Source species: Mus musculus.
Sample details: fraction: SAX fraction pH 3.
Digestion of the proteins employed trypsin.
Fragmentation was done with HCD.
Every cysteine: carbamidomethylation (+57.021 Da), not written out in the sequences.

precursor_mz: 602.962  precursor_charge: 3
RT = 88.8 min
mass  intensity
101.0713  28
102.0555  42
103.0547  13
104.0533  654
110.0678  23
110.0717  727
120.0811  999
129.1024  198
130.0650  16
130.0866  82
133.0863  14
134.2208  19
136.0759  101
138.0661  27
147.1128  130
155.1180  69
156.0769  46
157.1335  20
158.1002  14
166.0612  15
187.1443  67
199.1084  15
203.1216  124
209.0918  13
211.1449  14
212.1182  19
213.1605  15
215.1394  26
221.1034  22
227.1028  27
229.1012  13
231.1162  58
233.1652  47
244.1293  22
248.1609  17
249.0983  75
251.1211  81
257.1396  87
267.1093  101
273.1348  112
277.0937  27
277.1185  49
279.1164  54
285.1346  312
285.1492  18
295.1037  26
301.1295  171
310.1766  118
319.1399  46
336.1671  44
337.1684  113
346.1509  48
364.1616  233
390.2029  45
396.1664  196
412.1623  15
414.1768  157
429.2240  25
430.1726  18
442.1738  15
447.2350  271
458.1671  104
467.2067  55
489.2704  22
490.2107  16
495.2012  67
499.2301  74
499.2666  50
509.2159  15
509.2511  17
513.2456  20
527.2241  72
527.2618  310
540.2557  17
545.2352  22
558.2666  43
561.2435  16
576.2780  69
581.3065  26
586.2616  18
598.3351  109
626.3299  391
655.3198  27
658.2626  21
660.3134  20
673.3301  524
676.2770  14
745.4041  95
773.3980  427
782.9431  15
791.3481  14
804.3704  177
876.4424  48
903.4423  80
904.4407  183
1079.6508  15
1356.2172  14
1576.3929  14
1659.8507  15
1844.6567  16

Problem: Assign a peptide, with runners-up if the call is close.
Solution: HFELVFMVMPEHYK
Estimated probability: 99%

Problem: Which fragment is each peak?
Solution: immonium E at 102.0555, immonium M at 104.0533, immonium H at 110.0717, immonium F at 120.0811, y1-H2O+ at 129.1024, y1-NH3+ at 130.0866, immonium Y at 136.0759, y1+ at 147.1128, int PE-CO at 199.1084, int MV-CO at 203.1216, int PE-H2O at 209.0918, int LV at 213.1605, int PE at 227.1028, int MP at 229.1012, int MV at 231.1162, int EH-H2O at 249.0983, int FM-CO at 251.1211, a2+ at 257.1396, int EH at 267.1093, int HY-CO at 273.1348, int FE at 277.1185, int FM at 279.1164, b2+ at 285.1346, int HY at 301.1295, y2+ at 310.1766, y5++ at 337.1684, int PEH-H2O at 346.1509, int PEH at 364.1616, int FEL at 390.2029, b3-H2O+ at 396.1664, int EHY-H2O at 412.1623, b3+ at 414.1768, y3-H2O+ at 429.2240, int EHY at 430.1726, y3+ at 447.2350, int FELV at 489.2704, int MPEH at 495.2012, a4+ at 499.2666, b4-H2O+ at 509.2511, int PEHY at 527.2241, b4+ at 527.2618, y4-H2O+ at 558.2666, y4+ at 576.2780, a5+ at 598.3351, b5+ at 626.3299, y5-H2O+ at 655.3198, y5+ at 673.3301, a6+ at 745.4041, b6+ at 773.3980, y6+ at 804.3704, a7+ at 876.4424, y7+ at 903.4423, b7+ at 904.4407

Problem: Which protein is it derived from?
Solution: Galectin-4 (Lgals4, Q8K419), residues 100 to 113; it is shared, with other genes numbering 1.

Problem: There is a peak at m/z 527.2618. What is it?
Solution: m/z 527.2618, ion b4+, the first 4 residues (HFEL), charge 1+.